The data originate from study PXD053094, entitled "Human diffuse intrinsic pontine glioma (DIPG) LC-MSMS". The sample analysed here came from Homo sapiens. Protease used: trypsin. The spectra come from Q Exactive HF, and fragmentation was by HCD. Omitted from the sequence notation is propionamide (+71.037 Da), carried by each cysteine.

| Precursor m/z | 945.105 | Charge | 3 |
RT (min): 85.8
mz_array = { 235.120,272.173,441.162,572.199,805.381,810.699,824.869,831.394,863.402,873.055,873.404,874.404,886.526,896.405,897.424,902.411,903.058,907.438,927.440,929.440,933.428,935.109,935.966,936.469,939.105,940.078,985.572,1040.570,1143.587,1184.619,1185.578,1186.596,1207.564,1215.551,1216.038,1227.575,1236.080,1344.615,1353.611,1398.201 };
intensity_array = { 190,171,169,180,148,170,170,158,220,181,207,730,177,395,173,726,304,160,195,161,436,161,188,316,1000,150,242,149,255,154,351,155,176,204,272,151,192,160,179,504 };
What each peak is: nothing assigned
Peptide candidates: unassigned